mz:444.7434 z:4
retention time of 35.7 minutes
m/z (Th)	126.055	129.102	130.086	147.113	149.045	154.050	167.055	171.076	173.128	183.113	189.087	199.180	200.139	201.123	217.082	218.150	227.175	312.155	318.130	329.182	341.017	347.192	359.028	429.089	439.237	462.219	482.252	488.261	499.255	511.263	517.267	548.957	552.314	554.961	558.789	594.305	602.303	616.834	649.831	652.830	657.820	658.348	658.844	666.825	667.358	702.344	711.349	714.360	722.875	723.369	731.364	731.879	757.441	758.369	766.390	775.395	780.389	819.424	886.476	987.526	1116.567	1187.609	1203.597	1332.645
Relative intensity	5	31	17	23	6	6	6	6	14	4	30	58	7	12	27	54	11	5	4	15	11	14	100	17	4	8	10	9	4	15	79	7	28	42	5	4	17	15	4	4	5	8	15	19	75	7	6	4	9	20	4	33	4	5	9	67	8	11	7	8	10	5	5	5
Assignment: LLSETEKRPFIDEAK, 0.99
Elemental formula: C79H130N20O26; Precursor mass error: -1.1 ppm; Explained intensity: 67%; Bonds covered: 12 of 14; Measured neutral mass: 1774.944 Da
Annotated peaks: 147.113 (y1) | 218.150 (y2) | 347.192 (y3) | 462.219 (y4) | 819.424 (y7) | 488.261 (y8^2+) | 552.314 (y9^2+) | 616.834 (y10^2+) | 667.358 (y11^2+) | 731.879 (y12^2+) | 775.395 (y13^2+) | 517.267 (y13^3+) | 554.961 (y14^3+) | 227.175 (b2) | 129.102 (y1-H2O) | 130.086 (y1-NH3) | 200.139 (y2-H2O) | 201.123 (y2-NH3) | 329.182 (y3-H2O) | 658.348 (y11-H2O^2+) | 658.844 (y11-NH3^2+) | 722.875 (y12-H2O^2+) | 723.369 (y12-NH3^2+) | 766.390 (y13-H2O^2+) | 199.180 (a2) | 189.087 (internal-SE-CO) | 217.082 (internal-SE) | 318.130 (internal-SET)

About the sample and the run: The sample material stems from Homo sapiens. Proteins were proteolysed with trypsin. Peptides were fragmented with HCD.